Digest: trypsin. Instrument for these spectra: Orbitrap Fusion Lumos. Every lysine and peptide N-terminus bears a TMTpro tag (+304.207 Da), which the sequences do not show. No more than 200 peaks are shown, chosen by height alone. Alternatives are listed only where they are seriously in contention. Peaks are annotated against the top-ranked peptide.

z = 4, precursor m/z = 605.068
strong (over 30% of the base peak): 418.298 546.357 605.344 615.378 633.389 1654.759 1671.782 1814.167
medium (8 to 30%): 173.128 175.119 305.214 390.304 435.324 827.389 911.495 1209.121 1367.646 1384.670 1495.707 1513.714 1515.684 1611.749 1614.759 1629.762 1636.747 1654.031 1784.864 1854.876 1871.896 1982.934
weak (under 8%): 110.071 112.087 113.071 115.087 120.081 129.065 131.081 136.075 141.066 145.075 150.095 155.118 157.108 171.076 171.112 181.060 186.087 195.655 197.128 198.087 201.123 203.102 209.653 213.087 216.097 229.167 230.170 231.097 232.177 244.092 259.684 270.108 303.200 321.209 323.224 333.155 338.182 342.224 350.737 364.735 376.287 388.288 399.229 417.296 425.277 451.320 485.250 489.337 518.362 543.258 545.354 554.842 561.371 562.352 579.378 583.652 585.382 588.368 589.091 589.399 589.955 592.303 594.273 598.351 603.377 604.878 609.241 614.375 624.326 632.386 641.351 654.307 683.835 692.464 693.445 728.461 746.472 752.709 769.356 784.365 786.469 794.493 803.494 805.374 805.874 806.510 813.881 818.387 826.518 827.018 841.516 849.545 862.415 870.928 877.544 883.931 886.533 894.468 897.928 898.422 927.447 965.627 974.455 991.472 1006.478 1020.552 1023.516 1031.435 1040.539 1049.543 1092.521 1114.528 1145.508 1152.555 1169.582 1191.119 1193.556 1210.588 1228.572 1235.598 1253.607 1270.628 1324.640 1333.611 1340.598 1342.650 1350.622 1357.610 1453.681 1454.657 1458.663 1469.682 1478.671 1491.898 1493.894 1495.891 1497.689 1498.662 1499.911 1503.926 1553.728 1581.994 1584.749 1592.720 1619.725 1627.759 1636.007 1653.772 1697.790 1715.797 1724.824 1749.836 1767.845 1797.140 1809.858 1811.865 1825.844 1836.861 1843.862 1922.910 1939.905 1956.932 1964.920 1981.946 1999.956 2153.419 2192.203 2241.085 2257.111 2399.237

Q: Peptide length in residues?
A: The peptide is 17 residues long.

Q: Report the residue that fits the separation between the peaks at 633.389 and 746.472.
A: It works out to 113.083, which fits leucine or isoleucine (L/I) (residue mass 113.084).

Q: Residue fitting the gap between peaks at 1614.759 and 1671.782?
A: A difference of 57.023 is observed; it matches glycine (G), residue mass 57.021.

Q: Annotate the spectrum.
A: {"175.119": "y1 +R", "338.182": "y2 +Y", "485.250": "y3 +F", "641.351": "y4 +R", "399.229": "y5^2 +R", "911.495": "y6 +N", "1040.539": "y7 +E", "1169.582": "y8 +E", "1270.628": "y9 +T", "1384.670": "y10 +N", "1513.714": "y11 +E", "1614.759": "y12 +T", "1671.782": "y13 +G", "1784.864": "y14 +I", "1871.896": "y15 +S", "1999.956": "y16 +Q", "418.298": "b1 +L", "546.357": "b2 +Q", "633.389": "b3 +S", "746.472": "b4 +I", "803.494": "b5 +G", "157.108": "y1-H2O", "624.326": "y4-NH3", "894.468": "y6-NH3", "1023.516": "y7-NH3", "1152.555": "y8-NH3", "1253.607": "y9-NH3", "1367.646": "y10-NH3", "683.835": "y10-H2O^2", "1495.707": "y11-H2O", "1653.772": "y13-H2O", "1654.759": "y13-NH3", "827.389": "y13-H2O^2", "1767.845": "y14-NH3", "883.931": "y14-H2O^2", "1854.876": "y15-NH3", "927.447": "y15-H2O^2", "1981.946": "y16-H2O", "1982.934": "y16-NH3", "991.472": "y16-H2O^2", "615.378": "b3-H2O", "728.461": "b4-H2O", "786.469": "b5-NH3", "886.533": "b6-H2O", "390.304": "a1", "518.362": "a2", "1209.121": "prec^2", "171.112": "internal IG", "173.128": "internal SI-CO", "198.087": "internal QS-H2O", "201.123": "internal SI", "203.102": "internal TE-CO", "213.087": "internal TE-H2O", "216.097": "internal QS", "231.097": "internal TE", "244.092": "internal EN", "112.087": "immonium R-NH3", "120.081": "immonium F", "136.075": "immonium Y", "305.214": "intact tag"}

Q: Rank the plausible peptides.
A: {"LQSIGTENTEENRRFYR": "confident, 99%"}

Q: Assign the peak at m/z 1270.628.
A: m/z 1270.628, ion y9, the last 9 residues (TEENRRFYR), charge 1+.

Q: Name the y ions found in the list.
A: y1, y2, y3, y4, y5, y6, y7, y8, y9, y10, y11, y12, y13, y14, y15 and y16.

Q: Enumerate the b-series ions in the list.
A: b1, b2, b3, b4 and b5.